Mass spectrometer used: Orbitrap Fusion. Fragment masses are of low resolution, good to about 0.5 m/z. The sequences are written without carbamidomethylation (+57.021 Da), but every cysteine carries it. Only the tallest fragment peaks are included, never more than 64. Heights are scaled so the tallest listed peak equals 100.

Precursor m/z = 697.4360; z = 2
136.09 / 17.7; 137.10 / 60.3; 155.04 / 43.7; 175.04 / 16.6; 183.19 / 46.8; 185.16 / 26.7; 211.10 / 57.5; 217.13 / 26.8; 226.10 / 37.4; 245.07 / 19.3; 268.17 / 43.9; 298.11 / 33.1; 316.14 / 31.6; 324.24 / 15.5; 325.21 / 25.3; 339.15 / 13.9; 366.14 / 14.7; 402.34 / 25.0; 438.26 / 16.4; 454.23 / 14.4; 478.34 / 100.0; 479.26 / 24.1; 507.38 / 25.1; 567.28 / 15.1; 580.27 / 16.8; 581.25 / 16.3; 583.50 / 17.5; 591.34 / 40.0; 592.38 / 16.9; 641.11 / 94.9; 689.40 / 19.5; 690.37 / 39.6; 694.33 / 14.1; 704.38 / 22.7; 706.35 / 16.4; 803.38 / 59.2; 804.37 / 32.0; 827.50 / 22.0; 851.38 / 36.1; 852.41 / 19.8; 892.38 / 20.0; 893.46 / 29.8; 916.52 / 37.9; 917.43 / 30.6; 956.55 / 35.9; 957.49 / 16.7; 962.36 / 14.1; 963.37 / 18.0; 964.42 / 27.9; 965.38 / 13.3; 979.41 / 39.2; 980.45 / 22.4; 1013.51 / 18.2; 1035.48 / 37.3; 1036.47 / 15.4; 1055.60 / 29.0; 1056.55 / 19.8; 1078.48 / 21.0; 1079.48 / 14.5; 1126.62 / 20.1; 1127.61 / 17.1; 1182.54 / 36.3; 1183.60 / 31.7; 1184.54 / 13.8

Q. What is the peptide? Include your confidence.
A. LPQVEHVLPLLK(+8)
Match confidence: near certain
Also possible: none in contention

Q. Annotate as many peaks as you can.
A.
y1-H2O: 137.10
y1: 155.04
a2: 183.19
b2: 211.10
y2: 268.17
b3: 339.15
b7^2: 402.34
b4: 438.26
y4: 478.34
y4 iso1: 479.26
b9^2: 507.38
b5: 567.28
y5: 591.34
y5 iso1: 592.38
y11^2: 641.11
y6: 690.37
b6: 704.38
b7: 803.38
b7 iso1: 804.37
y7: 827.50
b8: 916.52
y8: 956.55
y8 iso1: 957.49
b9: 1013.51
y9: 1055.60
y9 iso1: 1056.55
b10: 1126.62
b10 iso1: 1127.61

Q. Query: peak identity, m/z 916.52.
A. Assignment for m/z 916.52: b8, i.e. the first 8 residues (LPQVEHVL), charge 1+.

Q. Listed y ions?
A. y1, y2, y4, y5, y6, y7, y8, y9 and y11.

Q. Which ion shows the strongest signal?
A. The ion y4 accounts for m/z 478.34: the last 4 residues (PLLK), charge 1+.